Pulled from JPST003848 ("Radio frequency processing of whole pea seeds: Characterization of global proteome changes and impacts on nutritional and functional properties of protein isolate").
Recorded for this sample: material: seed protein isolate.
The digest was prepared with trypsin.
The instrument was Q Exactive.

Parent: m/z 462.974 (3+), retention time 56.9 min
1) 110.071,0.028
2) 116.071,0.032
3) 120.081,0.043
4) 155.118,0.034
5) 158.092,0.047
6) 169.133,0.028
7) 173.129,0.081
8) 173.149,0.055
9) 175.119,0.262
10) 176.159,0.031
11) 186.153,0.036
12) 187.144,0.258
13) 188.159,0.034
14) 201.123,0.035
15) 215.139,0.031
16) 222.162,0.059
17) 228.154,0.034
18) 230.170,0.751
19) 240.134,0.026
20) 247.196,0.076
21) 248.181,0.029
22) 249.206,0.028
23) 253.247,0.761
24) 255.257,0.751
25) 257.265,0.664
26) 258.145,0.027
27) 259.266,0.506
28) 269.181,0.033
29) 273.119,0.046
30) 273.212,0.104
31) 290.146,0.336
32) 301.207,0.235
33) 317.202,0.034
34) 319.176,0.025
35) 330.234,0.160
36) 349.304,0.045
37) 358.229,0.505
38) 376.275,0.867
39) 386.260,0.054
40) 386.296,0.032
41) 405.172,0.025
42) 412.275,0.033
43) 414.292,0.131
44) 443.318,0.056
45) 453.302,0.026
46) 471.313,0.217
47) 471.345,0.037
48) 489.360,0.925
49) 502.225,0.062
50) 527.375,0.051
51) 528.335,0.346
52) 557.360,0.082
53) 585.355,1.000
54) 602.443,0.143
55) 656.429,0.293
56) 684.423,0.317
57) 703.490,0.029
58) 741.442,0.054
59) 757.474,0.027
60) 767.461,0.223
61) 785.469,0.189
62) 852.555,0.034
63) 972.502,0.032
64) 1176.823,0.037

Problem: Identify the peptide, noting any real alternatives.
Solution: [TMT6plex]-QIGGVTILK[TMT6plex] - 0.99

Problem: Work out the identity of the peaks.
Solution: b4 at 585.355, y2 at 489.360, y1 at 376.275, tag ion at 230.170, b1 at 358.229, b3 at 528.335, b5 at 684.423, a5 at 656.429, TI-CO internal at 187.144, b6-H2O at 767.461, b2 at 471.313, b6 at 785.469, a1 at 330.234, y3 at 602.443, a4 at 557.360, VT-CO internal at 173.129, a2 at 443.318, VT internal at 201.123, TI internal at 215.139, y4 at 703.490, a6 at 757.474, GVT internal at 258.145, GVT-H2O internal at 240.134, b2-H2O at 453.302

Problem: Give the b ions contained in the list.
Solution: b1, b2, b3, b4, b5 and b6.

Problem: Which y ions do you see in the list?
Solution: y1, y2, y3 and y4.

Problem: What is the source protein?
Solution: ATP-dependent (S)-NAD(P)H-hydrate dehydratase (KIW84_014939, A0A9D5H090, Pisum sativum), residues 256 to 264.